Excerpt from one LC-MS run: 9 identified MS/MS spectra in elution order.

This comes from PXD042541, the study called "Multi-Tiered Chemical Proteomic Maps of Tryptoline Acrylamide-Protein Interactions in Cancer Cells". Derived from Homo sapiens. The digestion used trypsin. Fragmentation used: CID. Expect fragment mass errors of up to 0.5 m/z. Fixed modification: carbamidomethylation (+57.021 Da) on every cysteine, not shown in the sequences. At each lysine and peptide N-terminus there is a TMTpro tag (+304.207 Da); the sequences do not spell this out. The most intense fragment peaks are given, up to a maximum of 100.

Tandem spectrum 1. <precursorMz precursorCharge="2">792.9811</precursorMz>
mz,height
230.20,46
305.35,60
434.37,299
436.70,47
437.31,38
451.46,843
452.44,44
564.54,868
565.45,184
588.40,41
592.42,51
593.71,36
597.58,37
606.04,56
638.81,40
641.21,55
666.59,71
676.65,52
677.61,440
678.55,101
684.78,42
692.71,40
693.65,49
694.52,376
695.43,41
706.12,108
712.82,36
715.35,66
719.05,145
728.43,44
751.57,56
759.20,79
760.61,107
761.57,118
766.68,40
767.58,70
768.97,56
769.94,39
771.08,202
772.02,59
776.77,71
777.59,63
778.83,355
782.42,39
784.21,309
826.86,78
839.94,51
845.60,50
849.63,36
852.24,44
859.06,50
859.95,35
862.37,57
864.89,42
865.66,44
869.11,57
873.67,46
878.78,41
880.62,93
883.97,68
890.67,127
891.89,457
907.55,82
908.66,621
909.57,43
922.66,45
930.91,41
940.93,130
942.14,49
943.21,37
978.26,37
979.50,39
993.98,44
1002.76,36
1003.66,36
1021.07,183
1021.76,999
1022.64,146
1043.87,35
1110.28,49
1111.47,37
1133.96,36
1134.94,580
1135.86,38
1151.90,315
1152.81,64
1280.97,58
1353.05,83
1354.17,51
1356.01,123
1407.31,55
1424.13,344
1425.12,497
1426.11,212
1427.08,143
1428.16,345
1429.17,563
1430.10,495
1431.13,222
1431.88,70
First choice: EMETLILK
Conf.: near certain, 98%
Other possibilities: nothing close
Molecular formula: C59[13C]14H127N11[15N]4O20S | Monoisotopic mass: 1583.9454 Da
Annotated peaks:
451.46,y1
564.54,y2
677.61,y3
891.89,y5
1151.90,y7
434.37,b1
565.45,b2
694.52,b3
908.66,b5
1021.76,b6
1134.94,b7
1002.76,y6-H2O
890.67,b5-H2O
666.59,a3
767.58,a4
880.62,a5
784.21,prec-H2O++
452.44,y1 isotope
678.55,y3 isotope
695.43,b3 isotope
909.57,b5 isotope
1022.64,b6 isotope
1135.86,b7 isotope
1152.81,y7 isotope

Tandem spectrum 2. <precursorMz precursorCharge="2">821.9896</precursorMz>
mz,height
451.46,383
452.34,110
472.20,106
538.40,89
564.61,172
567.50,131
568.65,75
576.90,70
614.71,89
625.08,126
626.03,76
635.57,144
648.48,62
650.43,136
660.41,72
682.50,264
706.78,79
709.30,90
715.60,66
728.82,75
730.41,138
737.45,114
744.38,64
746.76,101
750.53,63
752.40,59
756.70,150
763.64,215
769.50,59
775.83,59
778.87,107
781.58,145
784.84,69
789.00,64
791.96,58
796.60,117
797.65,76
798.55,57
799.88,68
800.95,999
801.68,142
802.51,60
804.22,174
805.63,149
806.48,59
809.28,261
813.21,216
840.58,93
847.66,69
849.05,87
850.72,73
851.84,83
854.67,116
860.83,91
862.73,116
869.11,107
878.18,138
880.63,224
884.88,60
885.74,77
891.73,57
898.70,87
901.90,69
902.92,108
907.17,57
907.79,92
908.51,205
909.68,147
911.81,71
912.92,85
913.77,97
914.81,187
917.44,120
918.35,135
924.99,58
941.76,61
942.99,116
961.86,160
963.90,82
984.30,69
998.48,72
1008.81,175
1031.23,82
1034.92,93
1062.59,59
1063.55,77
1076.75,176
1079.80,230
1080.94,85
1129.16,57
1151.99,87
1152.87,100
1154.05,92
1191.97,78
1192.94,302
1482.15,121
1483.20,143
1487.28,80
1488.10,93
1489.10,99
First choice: FDDVVQAIK
Conf.: near certain, 99%
Other possibilities: nothing close
Molecular formula: C63[13C]14H125N13[15N]4O21 | Monoisotopic mass: 1641.9587 Da
Annotated peaks:
451.46,y1
564.61,y2
635.57,y3
763.64,y4
862.73,y5
961.86,y6
1076.75,y7
1191.97,y8
567.50,b2
682.50,b3
781.58,b4
880.63,b5
1008.81,b6
1079.80,b7
1192.94,b8
813.21,prec-H2O++
452.34,y1 isotope
1080.94,b7 isotope

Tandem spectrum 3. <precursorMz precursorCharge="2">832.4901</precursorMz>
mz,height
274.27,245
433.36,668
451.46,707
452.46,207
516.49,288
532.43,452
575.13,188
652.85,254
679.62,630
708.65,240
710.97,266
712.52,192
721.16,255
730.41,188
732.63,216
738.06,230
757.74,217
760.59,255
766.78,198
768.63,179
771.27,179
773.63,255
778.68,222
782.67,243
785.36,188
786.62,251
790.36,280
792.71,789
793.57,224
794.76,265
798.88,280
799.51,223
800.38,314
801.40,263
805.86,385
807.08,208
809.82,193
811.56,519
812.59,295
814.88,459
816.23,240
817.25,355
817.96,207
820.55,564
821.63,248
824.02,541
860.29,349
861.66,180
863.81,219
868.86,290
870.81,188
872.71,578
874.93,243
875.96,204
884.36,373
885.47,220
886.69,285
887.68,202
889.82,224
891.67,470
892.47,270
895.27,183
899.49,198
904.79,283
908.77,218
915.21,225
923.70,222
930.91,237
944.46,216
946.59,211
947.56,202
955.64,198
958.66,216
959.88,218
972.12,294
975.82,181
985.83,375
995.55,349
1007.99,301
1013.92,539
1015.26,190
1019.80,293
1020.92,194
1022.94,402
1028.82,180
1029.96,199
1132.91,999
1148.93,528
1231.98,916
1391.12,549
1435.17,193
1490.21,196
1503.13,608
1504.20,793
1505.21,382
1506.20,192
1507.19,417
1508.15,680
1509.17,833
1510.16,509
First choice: QVFIVQELEVR
Conf.: near certain, 99%
Other possibilities: nothing close
Molecular formula: C70[13C]7H127N17[15N]2O21 | Monoisotopic mass: 1662.9629 Da
Annotated peaks:
274.27,y2
516.49,y4
773.63,y6
872.71,y7
985.83,y8
1132.91,y9
1231.98,y10
433.36,b1
532.43,b2
679.62,b3
792.71,b4
891.67,b5
1019.80,b6
1148.93,b7
1391.12,b9
1490.21,b10
793.57,b4 isotope
1020.92,b6 isotope

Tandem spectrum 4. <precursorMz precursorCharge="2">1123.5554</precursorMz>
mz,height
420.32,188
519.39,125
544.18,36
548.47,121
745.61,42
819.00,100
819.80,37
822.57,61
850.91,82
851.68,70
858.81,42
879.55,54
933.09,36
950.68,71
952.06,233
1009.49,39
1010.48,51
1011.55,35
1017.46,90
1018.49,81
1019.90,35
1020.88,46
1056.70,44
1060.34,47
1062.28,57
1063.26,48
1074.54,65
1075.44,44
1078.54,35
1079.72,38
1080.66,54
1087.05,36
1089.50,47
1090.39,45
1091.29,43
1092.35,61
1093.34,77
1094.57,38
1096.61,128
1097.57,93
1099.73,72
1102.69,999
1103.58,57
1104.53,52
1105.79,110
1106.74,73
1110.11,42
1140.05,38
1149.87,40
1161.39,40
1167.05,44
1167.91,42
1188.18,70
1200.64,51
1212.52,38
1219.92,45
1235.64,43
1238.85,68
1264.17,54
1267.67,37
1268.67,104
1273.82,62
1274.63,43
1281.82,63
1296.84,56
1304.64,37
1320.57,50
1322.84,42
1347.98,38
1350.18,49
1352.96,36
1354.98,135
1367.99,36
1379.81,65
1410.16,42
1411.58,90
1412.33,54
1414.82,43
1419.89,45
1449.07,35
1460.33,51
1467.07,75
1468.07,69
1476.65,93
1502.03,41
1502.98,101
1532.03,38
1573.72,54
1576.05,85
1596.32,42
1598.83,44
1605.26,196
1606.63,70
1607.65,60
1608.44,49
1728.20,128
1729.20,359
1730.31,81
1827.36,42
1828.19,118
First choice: DVPESFTSEAYQWLNR
Conf.: very likely, 90%
Other possibilities: nothing close
Molecular formula: C95[13C]7H149N23[15N]2O32 | Monoisotopic mass: 2245.0976 Da
Annotated peaks:
879.55,y6
950.68,y7
1079.72,y8
1267.67,y10
1414.82,y11
420.32,b1
519.39,b2
745.61,b4
1080.66,b7
1296.84,b9
1268.67,a9

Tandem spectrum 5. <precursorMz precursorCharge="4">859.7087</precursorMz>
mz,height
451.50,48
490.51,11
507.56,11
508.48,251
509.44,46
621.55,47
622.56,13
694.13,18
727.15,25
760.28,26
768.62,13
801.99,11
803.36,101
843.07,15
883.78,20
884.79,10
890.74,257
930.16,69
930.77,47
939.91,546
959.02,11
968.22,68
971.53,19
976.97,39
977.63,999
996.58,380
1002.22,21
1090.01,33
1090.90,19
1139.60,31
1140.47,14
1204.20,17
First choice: VEHINLHPELDGQEYVVEFDFLGK
Conf.: very likely, 90%
Other possibilities: nothing close
Molecular formula: C146[13C]14H241N33[15N]4O46 | Monoisotopic mass: 3434.8008 Da
Annotated peaks:
451.50,y1
508.48,y2
621.55,y3
883.78,y5
1090.01,b16++
727.15,b16+++
509.44,y2 isotope
622.56,y3 isotope
884.79,y5 isotope

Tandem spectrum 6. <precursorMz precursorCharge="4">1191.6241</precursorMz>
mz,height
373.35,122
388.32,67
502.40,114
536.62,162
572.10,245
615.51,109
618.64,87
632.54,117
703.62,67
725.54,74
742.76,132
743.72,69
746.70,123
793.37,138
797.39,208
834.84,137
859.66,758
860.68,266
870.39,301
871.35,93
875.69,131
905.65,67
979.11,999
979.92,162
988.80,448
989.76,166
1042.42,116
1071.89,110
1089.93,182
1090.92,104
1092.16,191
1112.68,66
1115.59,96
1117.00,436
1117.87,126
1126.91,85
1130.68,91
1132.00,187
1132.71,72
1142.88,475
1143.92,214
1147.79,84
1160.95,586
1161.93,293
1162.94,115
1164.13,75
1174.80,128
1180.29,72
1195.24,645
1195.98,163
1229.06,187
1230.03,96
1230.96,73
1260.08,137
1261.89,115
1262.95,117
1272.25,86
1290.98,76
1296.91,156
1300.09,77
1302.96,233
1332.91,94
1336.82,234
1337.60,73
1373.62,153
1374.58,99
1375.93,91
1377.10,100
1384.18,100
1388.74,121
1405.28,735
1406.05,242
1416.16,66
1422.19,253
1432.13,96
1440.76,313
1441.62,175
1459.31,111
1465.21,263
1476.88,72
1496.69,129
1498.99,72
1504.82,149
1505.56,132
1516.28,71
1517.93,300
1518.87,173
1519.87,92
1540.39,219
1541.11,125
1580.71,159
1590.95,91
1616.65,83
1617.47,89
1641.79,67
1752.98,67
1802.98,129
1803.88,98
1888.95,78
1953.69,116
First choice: VTIQELTAPLLTTAQAKPGETQEEETNSGEEPFIETPR
Conf.: very likely, 90%
Other possibilities: nothing close
Molecular formula: C195[13C]14H338N48[15N]4O73 | Monoisotopic mass: 4762.4686 Da
Annotated peaks:
373.35,y3
502.40,y4
615.51,y5
859.66,y7
1174.80,y10
1261.89,y11
1375.93,y12
1476.88,y13
618.64,b3
746.70,b4
875.69,b5
1089.93,b7
1160.95,b8
1272.25,b19++
1071.89,b7-H2O
1142.88,b8-H2O
1262.95,b19-H2O++
988.80,y8 or b6
860.68,y7 isotope
1090.92,b7 isotope
1143.92,b8-H2O isotope
1161.93,b8 isotope

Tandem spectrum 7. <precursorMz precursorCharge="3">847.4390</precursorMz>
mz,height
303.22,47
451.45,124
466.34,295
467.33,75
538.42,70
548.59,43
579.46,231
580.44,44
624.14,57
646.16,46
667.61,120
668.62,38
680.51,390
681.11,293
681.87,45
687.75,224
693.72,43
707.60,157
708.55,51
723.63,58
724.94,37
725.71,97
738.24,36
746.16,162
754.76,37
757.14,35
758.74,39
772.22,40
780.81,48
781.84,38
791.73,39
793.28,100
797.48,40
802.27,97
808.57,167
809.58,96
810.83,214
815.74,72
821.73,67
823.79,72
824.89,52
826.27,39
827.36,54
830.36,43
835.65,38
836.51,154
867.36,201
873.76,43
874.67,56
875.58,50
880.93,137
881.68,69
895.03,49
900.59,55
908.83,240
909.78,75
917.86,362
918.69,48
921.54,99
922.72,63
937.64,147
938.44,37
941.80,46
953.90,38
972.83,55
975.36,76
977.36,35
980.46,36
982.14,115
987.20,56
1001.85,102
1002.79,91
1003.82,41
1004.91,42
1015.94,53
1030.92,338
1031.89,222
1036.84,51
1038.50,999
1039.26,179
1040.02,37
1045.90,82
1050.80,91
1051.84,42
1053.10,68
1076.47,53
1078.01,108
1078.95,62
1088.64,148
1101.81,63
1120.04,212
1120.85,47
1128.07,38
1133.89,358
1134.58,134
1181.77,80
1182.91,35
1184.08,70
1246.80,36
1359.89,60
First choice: QAQELEENLMELTQIYQR
Conf.: very likely, 90%
Other possibilities: nothing close
Molecular formula: C103[13C]7H179N27[15N]2O37S | Monoisotopic mass: 2539.2913 Da
Annotated peaks:
303.22,y2
466.34,y3
579.46,y4
707.60,y5
808.57,y6
921.54,y7
1050.80,y8
1181.77,y9
874.67,b5
1246.80,b8
1359.89,b9
680.51,b9++
746.16,b10++
810.83,b11++
867.36,b12++
917.86,b13++
1038.50,b15++
1120.04,b16++
908.83,b13-H2O++
467.33,y3 isotope
580.44,y4 isotope
708.55,y5 isotope
809.58,y6 isotope
922.72,y7 isotope
1051.84,y8 isotope
1182.91,y9 isotope

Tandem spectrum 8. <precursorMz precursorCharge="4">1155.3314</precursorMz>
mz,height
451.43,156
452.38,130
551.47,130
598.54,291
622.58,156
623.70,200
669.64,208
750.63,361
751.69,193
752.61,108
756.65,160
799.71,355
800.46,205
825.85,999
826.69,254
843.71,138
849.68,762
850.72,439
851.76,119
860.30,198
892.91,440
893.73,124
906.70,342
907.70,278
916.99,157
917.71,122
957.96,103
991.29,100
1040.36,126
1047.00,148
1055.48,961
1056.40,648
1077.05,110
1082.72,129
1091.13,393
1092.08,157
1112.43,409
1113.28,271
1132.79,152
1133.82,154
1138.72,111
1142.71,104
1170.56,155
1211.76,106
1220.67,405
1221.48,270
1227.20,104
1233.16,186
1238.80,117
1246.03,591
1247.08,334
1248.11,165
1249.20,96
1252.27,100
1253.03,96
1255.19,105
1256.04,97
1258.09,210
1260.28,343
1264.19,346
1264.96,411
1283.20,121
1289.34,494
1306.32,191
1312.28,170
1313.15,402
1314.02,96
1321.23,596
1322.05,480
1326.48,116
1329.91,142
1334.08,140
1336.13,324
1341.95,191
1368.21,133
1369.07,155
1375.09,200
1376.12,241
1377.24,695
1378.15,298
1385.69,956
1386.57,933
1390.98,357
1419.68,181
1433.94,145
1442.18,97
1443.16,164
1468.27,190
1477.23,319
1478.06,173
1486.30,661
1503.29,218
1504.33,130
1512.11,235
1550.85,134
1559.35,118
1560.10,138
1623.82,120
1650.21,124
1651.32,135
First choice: FVAQVGPEIEQFSIENSTDNPDLWFLHDQNSSAFK
Conf.: near certain, 99%
Other possibilities: nothing close
Molecular formula: C197[13C]14H311N47[15N]4O65 | Monoisotopic mass: 4617.2949 Da
Annotated peaks:
451.43,y1
598.54,y2
669.64,y3
756.65,y4
843.71,y5
799.71,y11++
1112.43,y16++
1442.18,y22++
551.47,b2
622.58,b3
750.63,b4
849.68,b5
906.70,b6
1132.79,b8
1246.03,b9
1375.09,b10
1650.21,b12
751.69,b4 isotope
850.72,b5 isotope
1247.08,b9 isotope
1651.32,b12 isotope

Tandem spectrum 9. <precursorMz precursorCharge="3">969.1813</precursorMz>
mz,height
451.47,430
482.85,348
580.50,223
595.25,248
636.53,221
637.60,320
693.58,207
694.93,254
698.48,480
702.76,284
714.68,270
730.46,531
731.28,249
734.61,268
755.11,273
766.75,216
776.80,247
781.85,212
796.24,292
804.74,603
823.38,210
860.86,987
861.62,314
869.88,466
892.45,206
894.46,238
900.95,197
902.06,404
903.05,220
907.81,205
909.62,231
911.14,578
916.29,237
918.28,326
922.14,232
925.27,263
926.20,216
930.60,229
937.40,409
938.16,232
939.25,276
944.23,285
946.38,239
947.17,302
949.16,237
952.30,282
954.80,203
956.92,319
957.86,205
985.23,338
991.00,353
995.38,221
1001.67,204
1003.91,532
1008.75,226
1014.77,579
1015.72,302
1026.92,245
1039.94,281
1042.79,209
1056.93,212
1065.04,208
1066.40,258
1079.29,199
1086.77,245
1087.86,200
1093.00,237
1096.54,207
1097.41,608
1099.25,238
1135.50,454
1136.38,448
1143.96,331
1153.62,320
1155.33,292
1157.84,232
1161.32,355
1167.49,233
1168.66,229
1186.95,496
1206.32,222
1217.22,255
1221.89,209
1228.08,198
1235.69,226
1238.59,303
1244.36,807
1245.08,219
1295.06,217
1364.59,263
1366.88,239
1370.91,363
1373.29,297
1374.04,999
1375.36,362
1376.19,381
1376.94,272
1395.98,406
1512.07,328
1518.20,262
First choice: DSEGRDPLTIAMETANADIVTLLR
Conf.: very likely, 90%
Other possibilities: nothing close
Molecular formula: C117[13C]7H210N32[15N]2O43S | Monoisotopic mass: 2904.5187 Da
Annotated peaks:
714.68,y6
1014.77,y9
1135.50,y21++
482.85,b6++
694.93,b10++
730.46,b11++
796.24,b12++
860.86,b13++
911.14,b14++
1003.91,b16++
1096.54,b18++
946.38,b15++ or b6-H2O
1015.72,y9 isotope